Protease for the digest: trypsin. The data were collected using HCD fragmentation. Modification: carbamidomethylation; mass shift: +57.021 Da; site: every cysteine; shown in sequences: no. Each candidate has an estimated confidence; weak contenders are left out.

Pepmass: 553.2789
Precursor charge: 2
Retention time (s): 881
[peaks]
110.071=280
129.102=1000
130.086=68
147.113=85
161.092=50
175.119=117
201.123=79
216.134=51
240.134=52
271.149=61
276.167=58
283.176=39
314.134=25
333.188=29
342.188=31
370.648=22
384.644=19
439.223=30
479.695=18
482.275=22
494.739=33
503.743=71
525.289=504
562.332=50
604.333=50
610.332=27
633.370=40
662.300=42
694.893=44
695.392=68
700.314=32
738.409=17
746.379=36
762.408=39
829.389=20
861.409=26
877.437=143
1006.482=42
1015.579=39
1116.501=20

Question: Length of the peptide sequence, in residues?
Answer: Residues: 10.

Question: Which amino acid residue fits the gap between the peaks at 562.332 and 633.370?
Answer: The two peaks differ by 71.038; this matches alanine (A), residue mass 71.037.

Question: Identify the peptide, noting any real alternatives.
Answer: VEDEATKGTR [99%]

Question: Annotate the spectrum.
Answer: 877.437 [y8] | 175.119 [y1] | 201.123 [a2] | 503.743 [y9²⁺] | 276.167 [y2] | 562.332 [y5] | 1006.482 [y9] | 633.370 [y6] | 762.408 [y7] | 494.739 [y9-H2O²⁺] | 439.223 [y8²⁺] | 333.188 [y3]

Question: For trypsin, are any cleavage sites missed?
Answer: Missed after K7; count 1.